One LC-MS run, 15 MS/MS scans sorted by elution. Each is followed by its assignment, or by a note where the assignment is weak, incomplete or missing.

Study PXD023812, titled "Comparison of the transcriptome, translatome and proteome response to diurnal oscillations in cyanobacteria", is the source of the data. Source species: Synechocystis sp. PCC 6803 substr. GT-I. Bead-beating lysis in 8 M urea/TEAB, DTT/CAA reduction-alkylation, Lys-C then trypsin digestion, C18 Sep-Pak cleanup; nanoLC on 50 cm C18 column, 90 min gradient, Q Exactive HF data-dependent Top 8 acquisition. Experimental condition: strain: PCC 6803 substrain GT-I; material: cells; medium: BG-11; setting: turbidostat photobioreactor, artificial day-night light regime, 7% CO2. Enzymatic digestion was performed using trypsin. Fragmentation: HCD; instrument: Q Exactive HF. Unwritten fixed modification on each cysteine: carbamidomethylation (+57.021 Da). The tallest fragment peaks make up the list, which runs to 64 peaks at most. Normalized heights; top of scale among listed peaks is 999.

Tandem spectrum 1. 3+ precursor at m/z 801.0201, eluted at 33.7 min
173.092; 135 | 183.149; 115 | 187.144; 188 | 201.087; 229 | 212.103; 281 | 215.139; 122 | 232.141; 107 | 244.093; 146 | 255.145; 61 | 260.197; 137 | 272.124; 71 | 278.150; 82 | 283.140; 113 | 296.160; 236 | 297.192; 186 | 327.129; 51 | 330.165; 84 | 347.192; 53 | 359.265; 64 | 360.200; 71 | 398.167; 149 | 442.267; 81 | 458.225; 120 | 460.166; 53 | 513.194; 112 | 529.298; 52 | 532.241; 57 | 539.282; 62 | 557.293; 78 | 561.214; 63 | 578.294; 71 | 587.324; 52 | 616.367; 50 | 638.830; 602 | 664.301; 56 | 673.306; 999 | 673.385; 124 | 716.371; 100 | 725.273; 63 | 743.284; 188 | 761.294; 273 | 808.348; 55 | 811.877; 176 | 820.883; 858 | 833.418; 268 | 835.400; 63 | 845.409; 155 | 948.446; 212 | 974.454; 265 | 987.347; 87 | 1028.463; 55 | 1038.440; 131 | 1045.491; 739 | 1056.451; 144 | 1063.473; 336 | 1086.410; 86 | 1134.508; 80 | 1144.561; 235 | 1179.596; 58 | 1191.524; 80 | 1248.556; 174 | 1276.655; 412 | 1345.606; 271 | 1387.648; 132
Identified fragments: no ion series assigned
Peptide candidates: no confident match
Some peaks fit a peptide that may have been co-isolated: TLDQVAEEENLQGR (2+), giving b2 215.139, y2 232.141, b3 330.165, y3 360.200, b4 458.225, b5 557.293, y5 587.324, y6 716.371, y7 845.409, y8 974.454, y9 1045.491, y10 1144.561, y12 1387.648

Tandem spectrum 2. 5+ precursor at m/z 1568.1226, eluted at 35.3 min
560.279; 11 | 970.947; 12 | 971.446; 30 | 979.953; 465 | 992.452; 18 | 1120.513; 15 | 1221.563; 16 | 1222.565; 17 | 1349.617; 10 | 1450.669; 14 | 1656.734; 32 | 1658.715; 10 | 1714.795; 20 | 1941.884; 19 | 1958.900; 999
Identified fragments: no ion series assigned
Peptide candidates: unknown

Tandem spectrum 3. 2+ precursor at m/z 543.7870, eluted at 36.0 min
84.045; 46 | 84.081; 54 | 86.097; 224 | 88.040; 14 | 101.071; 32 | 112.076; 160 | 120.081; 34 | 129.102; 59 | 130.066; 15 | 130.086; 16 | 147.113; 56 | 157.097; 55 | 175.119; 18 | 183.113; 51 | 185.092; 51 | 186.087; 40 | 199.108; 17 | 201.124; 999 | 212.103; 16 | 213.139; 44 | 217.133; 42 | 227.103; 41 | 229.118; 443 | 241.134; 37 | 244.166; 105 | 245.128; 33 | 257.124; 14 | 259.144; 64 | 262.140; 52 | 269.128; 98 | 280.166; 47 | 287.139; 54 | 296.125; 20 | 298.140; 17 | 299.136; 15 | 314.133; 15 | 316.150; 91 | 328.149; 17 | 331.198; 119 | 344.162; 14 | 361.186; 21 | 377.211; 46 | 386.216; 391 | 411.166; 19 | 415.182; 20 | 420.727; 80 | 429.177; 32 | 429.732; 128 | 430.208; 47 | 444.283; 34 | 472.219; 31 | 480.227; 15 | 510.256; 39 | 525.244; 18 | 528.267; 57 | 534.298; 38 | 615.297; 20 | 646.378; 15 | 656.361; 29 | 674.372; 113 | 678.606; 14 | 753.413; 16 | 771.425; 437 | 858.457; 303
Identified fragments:
- 147.113: y1 +K
- 244.166: y2 +P
- 331.198: y3 +S
- 444.283: y4 +L
- 674.372: y6 +ET
- 771.425: y7 +P
- 386.216: y7^2
- 858.457: y8 +S
- 429.732: y8^2
- 229.118: b2 +DL
- 316.150: b3 +S
- 129.102: y1-H2O
- 130.086: y1-NH3
- 656.361: y6-H2O
- 753.413: y7-H2O
- 377.211: y7-H2O^2
- 420.727: y8-H2O^2
- 298.140: b3-H2O
- 88.040: a1
- 201.124: a2
- 157.097: SP-CO internal
- 185.092: SP internal
- 199.108: PE-CO internal
- 227.103: PE internal
- 296.125: SPE-H2O internal
- 314.133: SPE internal
- 328.149: PET internal
- 415.182: SPET internal
- 528.267: PETLS internal
- 84.045: imm. E-H2O
- 84.081: imm. K-NH3
- 86.097: imm. L/I
Peptide candidates:
- DLSPETLSPK (prob. 99%)
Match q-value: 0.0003

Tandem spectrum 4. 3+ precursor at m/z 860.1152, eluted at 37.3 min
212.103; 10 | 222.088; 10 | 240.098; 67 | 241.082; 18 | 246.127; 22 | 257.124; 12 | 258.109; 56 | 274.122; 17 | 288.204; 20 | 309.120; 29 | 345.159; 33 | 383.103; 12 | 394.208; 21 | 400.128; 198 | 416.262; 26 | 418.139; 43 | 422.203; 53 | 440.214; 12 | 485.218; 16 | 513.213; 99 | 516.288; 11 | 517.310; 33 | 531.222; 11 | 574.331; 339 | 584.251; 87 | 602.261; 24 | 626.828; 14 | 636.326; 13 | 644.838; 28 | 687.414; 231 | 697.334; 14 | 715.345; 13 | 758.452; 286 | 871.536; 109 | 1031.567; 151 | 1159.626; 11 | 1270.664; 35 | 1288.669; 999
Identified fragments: no ion series assigned
Peptide candidates: unidentified

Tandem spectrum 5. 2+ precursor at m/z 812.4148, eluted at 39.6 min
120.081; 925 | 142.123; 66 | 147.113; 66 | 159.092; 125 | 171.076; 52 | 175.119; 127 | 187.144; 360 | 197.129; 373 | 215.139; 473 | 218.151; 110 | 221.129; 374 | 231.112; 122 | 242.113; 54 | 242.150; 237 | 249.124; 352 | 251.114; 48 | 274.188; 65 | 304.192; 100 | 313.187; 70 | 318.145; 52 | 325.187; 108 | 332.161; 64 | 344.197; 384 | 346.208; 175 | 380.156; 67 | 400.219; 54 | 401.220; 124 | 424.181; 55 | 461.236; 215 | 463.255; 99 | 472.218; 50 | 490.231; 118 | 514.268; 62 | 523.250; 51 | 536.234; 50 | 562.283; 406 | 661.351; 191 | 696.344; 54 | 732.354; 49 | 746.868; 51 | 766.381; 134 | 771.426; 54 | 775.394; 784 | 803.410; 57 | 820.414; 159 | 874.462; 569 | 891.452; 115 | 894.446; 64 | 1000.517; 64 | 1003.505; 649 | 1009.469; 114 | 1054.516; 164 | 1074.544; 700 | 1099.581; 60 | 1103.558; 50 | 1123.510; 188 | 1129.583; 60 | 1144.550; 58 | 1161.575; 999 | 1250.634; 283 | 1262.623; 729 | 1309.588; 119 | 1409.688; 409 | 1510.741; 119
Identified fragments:
- 147.113: y1 +K
- 218.151: y2 +A
- 346.208: y3 +Q
- 461.236: y4 +D
- 562.283: y5 +T
- 661.351: y6 +V
- 775.394: y7 +N
- 874.462: y8 +V
- 1003.505: y9 +E
- 1074.544: y10 +A
- 1161.575: y11 +S
- 1262.623: y12 +T
- 1409.688: y13 +F
- 1510.741: y14 +T
- 215.139: b2 +IT
- 463.255: b4 +FT
- 1144.550: y11-NH3
- 696.344: y13-H2O^2
- 746.868: y14-H2O^2
- 197.129: b2-H2O
- 344.197: b3-H2O
- 732.354: b7-H2O
- 187.144: a2
- 803.410: p-H2O^2
- 221.129: TF-CO internal
- 231.112: TF-H2O internal
- 249.124: TF internal
- 120.081: imm. F
Peptide candidates:
- ITFTSAEVNVTDQAK (prob. 99%)
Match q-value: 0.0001
Further peaks fit a co-eluting peptide: GAIAWNDQGQTTFGR (2+), giving y1 175.119, b3 242.150, b4 313.187, y7 766.381, y8 894.446, y9 1009.469, y10 1123.510, y11 1309.588

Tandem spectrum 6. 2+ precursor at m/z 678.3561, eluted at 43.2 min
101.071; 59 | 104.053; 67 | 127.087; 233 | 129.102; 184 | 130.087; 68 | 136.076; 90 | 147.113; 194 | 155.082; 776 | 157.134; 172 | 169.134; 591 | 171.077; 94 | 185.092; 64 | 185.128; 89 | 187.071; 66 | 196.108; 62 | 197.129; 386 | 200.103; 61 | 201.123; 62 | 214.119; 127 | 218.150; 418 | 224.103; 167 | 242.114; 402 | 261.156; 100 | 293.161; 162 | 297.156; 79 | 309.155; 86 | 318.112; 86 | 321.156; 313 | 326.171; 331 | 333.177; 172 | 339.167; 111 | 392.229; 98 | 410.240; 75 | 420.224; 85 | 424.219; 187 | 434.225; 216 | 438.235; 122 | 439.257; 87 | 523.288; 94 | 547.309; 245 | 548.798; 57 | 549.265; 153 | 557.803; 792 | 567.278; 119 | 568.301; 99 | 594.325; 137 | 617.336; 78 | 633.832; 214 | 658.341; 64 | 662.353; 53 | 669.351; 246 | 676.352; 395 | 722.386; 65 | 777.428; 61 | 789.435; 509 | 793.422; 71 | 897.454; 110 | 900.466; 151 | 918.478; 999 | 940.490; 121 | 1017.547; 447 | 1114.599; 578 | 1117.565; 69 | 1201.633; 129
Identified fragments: no ion series assigned
Peptide candidates: none found

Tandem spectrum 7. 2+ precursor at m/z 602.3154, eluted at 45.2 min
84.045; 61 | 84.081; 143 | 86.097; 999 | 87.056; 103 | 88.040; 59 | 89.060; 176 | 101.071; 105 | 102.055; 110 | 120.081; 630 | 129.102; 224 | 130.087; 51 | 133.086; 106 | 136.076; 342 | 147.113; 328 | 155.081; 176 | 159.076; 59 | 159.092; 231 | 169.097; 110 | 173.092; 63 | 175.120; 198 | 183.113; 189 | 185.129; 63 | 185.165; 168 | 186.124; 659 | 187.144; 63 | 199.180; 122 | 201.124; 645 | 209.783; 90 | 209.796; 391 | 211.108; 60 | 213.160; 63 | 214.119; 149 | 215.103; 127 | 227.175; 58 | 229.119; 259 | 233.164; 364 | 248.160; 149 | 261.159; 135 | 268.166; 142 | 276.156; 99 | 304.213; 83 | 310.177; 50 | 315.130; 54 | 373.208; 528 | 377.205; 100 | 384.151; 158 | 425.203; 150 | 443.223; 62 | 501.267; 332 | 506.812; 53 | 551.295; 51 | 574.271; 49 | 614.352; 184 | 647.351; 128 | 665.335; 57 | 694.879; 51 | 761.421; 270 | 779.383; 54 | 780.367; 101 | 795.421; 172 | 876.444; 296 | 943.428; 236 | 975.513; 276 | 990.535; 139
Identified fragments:
- 147.113: y1 +K
- 276.156: y2 +E
- 373.208: y3 +P
- 501.267: y5 +GA
- 614.352: y6 +L
- 761.421: y7 +F
- 876.444: y8 +D
- 975.513: y9 +V
- 229.119: b2 +EV
- 129.102: y1-H2O
- 130.087: y1-NH3
- 211.108: b2-H2O
- 310.177: b3-H2O
- 425.203: b4-H2O
- 102.055: a1
- 201.124: a2
- 169.097: AP internal
- 215.103: VD internal
- 233.164: FL-CO internal
- 261.159: FL internal
- 84.045: imm. E-H2O
- 84.081: imm. K-NH3
- 86.097: imm. L/I
- 88.040: imm. D
- 120.081: imm. F
Peptide candidates:
- EVVDFLGAPEK (prob. 99%)
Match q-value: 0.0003

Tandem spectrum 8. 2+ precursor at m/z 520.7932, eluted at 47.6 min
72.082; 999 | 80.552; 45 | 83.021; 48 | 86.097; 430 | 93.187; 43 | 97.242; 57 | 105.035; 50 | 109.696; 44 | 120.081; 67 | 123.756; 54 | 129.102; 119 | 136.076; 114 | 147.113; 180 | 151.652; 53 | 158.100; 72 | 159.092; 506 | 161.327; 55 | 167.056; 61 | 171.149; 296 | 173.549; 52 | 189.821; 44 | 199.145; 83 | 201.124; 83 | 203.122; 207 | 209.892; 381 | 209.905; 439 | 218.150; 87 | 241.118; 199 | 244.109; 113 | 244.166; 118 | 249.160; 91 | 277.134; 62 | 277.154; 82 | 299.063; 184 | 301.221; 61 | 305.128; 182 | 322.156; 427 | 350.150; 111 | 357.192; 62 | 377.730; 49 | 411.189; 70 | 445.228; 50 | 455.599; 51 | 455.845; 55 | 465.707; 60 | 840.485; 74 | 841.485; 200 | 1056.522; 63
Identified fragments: no ion series assigned
Peptide candidates: no peptide assigned

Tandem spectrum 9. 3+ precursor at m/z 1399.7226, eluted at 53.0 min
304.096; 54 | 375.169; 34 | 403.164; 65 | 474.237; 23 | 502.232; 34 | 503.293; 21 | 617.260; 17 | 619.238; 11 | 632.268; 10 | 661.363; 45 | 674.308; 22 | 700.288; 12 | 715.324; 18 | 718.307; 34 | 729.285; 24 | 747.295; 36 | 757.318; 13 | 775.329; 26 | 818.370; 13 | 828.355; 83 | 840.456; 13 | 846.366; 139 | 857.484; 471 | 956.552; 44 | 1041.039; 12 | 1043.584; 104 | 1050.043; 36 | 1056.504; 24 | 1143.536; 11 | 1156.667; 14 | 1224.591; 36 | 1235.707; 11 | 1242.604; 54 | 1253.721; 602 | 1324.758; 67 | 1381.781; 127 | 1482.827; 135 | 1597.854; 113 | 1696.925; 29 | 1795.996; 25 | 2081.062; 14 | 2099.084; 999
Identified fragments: no ion series assigned
Peptide candidates: unknown

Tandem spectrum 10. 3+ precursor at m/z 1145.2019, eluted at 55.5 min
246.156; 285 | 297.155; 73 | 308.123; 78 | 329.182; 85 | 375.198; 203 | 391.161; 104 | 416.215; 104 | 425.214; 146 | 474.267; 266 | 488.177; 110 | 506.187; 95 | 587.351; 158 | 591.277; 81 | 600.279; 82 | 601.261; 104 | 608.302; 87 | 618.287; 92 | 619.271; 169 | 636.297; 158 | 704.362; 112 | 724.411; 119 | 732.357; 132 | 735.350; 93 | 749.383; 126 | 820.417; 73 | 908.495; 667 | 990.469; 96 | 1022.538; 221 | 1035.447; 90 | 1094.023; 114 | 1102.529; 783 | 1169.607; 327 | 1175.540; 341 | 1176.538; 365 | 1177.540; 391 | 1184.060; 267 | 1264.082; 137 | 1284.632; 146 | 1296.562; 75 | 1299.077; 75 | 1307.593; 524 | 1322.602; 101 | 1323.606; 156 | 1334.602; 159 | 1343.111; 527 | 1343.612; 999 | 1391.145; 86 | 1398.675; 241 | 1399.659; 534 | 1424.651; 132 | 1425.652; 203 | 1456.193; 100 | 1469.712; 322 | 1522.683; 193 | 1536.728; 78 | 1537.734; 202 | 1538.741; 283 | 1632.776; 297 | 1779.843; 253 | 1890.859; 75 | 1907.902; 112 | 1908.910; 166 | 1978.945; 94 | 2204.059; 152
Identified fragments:
- 246.156: y2 +AR
- 375.198: y3 +E
- 474.267: y4 +V
- 587.351: y5 +I
- 724.411: y6 +H
- 908.495: y8 +PS
- 1022.538: y9 +N
- 1169.607: y10 +F
- 1284.632: y11 +D
- 1398.675: y12 +N
- 1469.712: y13 +A
- 1632.776: y14 +Y
- 1779.843: y15 +F
- 1907.902: y16 +Q
- 1978.945: y17 +A
- 2204.059: y19 +PQ
- 1102.529: y19^2
- 1184.060: y20^2 +Y
- 1264.082: y21^2 +C
- 1307.593: y22^2 +S
- 1343.111: y23^2 +A
- 1399.659: y24^2 +L
- 1456.193: y25^2 +L
- 308.123: b3 +GYS
- 636.297: b6 +TNL
- 749.383: b7 +L
- 820.417: b8 +A
- 1094.023: y19-NH3^2
- 1175.540: y20-NH3^2
- 1299.077: y22-NH3^2
- 1334.602: y23-NH3^2
- 1391.145: y24-NH3^2
- 391.161: b4-H2O
- 506.187: b5-NH3
- 618.287: b6-H2O
- 619.271: b6-NH3
- 732.357: b7-NH3
- 608.302: a6
- 297.155: PQA internal
- 329.182: TNL internal
- 416.215: STNL internal
- 425.214: PQAQ internal
- 735.350: PQAQFY internal
- 1343.612: y23^2 13C
- 1908.910: y16 13C
Peptide candidates:
- GYSTNLLASCYPQAQFYANDFNPSHIVEAR (prob. 99%)
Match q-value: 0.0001

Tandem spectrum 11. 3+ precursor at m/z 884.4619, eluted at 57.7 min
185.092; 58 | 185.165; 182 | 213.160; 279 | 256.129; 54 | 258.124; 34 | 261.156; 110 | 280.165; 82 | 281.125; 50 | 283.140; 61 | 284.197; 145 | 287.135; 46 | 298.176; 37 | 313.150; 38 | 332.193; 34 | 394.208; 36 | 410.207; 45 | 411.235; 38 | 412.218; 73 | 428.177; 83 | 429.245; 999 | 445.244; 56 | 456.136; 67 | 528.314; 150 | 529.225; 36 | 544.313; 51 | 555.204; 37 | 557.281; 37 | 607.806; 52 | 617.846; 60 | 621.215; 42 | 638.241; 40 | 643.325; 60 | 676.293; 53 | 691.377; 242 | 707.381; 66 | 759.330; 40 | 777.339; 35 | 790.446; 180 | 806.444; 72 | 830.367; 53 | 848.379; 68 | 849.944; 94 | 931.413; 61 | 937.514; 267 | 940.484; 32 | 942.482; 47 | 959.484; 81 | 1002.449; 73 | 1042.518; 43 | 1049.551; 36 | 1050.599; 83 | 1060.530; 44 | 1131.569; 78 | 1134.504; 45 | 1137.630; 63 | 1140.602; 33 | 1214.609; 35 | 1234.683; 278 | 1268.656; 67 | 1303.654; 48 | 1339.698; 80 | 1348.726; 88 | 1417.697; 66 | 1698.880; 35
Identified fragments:
- 261.156: y2 +NK
- 332.193: y3 +A
- 429.245: y4 +P
- 528.314: y5 +V
- 691.377: y6 +Y
- 790.446: y7 +V
- 937.514: y8 +F
- 1050.599: y9 +L
- 1137.630: y10 +S
- 1234.683: y11 +P
- 617.846: y11^2
- 1348.726: y12 +N
- 213.160: b2 +IV
- 284.197: b3 +A
- 959.484: b9
- 1060.530: b10 +T
- 1131.569: b11 +A
- 1303.654: b13 +TA
- 1417.697: b14 +N
- 411.235: y4-H2O
- 412.218: y4-NH3
- 1042.518: b10-H2O
- 1214.609: b12-H2O
- 185.165: a2
- 185.092: PS internal
- 256.129: APS internal
- 280.165: PSL-H2O internal
- 283.140: ANP internal
- 287.135: TAN internal
- 298.176: PSL internal
- 313.150: PSQ internal
- 410.207: FVY internal
- 428.177: PSQD internal
- 445.244: PSLF internal
- 529.225: PSQDT internal
- 544.313: PSLFV internal
- 676.293: PSQDTF internal
- 707.381: PSLFVY internal
Peptide candidates:
- IVAPSQDTFTATANPSLFVYVPANK (prob. 99%)
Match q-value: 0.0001

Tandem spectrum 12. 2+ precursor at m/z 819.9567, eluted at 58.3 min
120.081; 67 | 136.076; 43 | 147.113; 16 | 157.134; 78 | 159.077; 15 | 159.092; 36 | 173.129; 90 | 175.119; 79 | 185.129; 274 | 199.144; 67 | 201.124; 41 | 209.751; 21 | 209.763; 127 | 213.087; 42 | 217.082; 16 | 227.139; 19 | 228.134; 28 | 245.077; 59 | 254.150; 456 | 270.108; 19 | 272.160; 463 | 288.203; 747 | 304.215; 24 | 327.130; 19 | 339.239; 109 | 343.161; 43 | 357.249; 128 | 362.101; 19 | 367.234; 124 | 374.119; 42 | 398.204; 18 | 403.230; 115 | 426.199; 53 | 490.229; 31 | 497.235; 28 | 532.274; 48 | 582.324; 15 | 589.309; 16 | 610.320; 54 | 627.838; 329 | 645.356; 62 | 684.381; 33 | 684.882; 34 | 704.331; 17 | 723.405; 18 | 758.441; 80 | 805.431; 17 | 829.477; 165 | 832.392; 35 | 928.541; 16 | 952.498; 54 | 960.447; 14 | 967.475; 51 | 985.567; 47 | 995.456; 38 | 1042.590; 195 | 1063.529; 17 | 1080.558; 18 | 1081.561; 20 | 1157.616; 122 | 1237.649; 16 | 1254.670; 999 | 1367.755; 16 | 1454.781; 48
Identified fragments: no ion series assigned
Peptide candidates: none found

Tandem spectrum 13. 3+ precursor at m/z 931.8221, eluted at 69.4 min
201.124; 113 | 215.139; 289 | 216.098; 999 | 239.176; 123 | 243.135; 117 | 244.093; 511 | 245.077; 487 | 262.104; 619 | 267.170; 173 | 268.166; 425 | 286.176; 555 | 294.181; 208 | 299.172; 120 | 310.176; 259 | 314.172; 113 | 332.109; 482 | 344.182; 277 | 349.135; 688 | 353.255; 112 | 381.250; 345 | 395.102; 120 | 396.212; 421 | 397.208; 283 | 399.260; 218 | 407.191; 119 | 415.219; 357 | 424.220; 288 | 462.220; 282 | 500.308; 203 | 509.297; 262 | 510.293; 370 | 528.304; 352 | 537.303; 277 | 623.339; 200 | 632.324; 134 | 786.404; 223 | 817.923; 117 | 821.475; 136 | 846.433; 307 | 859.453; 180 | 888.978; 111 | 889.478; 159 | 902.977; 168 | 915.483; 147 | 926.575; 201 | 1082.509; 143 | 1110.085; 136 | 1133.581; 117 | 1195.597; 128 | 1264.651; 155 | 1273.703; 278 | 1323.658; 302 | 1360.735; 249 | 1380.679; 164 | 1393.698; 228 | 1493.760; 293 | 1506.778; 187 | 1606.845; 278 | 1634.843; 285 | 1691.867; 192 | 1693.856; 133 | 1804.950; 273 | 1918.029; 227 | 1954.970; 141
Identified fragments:
- 262.104: y2 +QD
- 349.135: y3 +S
- 462.220: y4 +L
- 632.324: y6 +GL
- 1954.970: y17
- 1133.581: y20^2 +PTL
- 286.176: b3 +ALT
- 399.260: b4 +L
- 528.304: b5 +E
- 1110.085: b20^2
- 244.093: y2-H2O
- 245.077: y2-NH3
- 332.109: y3-NH3
- 268.166: b3-H2O
- 381.250: b4-H2O
- 510.293: b5-H2O
- 821.475: b8-H2O
- 500.308: a5
- 299.172: LQG internal
- 344.182: TLE internal
Peptide candidates:
- ALTLEPTLPEAQERLEELQGLLSQD (prob. 90%)
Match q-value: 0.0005

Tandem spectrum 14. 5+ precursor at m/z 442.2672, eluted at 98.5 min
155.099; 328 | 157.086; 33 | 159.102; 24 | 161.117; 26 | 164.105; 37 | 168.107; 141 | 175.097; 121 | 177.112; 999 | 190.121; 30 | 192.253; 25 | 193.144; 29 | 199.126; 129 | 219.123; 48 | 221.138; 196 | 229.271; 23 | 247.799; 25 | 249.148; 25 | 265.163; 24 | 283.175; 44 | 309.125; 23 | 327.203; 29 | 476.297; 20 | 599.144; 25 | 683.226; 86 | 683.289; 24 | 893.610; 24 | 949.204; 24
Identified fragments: no ion series assigned
Peptide candidates: unidentified

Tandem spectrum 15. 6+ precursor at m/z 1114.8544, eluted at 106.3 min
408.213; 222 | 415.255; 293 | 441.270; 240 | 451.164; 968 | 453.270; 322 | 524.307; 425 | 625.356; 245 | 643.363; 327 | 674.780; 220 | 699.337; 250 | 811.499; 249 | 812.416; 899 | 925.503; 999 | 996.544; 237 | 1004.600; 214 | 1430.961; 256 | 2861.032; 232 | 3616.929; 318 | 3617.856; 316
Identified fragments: no ion series assigned
Peptide candidates: none found